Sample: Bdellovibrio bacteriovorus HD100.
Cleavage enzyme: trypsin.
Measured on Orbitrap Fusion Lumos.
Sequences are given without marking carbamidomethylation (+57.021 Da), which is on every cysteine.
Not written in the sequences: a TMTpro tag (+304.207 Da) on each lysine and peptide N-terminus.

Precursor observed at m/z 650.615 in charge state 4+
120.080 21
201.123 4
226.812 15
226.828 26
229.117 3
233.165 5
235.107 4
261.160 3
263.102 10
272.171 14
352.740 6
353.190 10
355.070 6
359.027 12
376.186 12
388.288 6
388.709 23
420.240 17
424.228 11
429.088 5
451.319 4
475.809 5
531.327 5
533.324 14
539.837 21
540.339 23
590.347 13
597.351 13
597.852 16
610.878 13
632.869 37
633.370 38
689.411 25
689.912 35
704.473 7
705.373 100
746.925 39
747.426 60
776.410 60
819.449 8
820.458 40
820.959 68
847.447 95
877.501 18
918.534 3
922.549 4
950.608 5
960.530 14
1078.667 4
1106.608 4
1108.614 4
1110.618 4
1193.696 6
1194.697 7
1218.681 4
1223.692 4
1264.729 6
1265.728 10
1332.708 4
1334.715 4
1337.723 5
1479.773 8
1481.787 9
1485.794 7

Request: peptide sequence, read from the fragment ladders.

In neutral form, the 4+ precursor at m/z 650.615 has a mass of 2598.431 Da.

The y ions, taken from the C-terminus, build up from water plus a proton (19.018):
y2 272.171: +253.153 = a gap consistent with P + R
y3 704.473: +432.302 = K(+304.21)
y5 950.608: +246.135 = a gap consistent with F + V
y6 1078.667: +128.059 = Q
y7 1193.696: +115.029 = D
y8 1264.729: +71.033 = A
Remainder from the last y ion to MH+: 1334.71 = a gap, left open

With a proton (1.007) as the starting point, the b ladder from the N-terminus reads:
b1 420.240: +419.233 = D with the terminal +304.21
b2 533.324: +113.084 = L/I
b3 590.347: +57.023 = G
b4 705.373: +115.026 = D
b5 776.410: +71.037 = A
b6 847.447: +71.037 = A
b7 960.530: +113.083 = L/I

b 960.530 plus y 1264.729 differs from the neutral mass plus two protons by 375.19 = a gap, left open

These steps get as far as DLGDAAL(375.19 Da)ADQ(246.135 Da)K(253.153 Da), leaving the gaps open. L stands for leucine or isoleucine, which have the same mass.

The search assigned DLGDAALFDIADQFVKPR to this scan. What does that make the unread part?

375.19 Da is FDI, whose residues add up to 375.179.
246.135 Da is FV, whose residues add up to 246.137.
253.153 Da is PR, whose residues add up to 253.154.
Calculated mass 2598.430 Da; observed 2598.431 Da.

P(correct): 99%
Annotated peaks:
* 120.080 = immonium F
* 201.123 = int DI-CO
* 229.117 = int DI
* 233.165 = int LF-CO
* 235.107 = int FD-CO
* 261.160 = int LF
* 263.102 = int FD
* 272.171 = y2
* 352.740 = y3 2+
* 376.186 = int LFD
* 420.240 = b1
* 475.809 = y5 2+
* 531.327 = y6-NH3 2+
* 533.324 = b2
* 539.837 = y6 2+
* 540.339 = y6 2+ isotope
* 590.347 = b3
* 597.351 = y7 2+
* 597.852 = y7 2+ isotope
* 632.869 = y8 2+
* 633.370 = y8 2+ isotope
* 689.411 = y9 2+
* 689.912 = y9 2+ isotope
* 704.473 = y3
* 705.373 = b4
* 746.925 = y10 2+
* 747.426 = y10 2+ isotope
* 776.410 = b5
* 819.449 = a6
* 820.458 = y11 2+
* 820.959 = y11 2+ isotope
* 847.447 = b6
* 950.608 = y5
* 960.530 = b7
* 1078.667 = y6
* 1193.696 = y7
* 1194.697 = y7 isotope
* 1264.729 = y8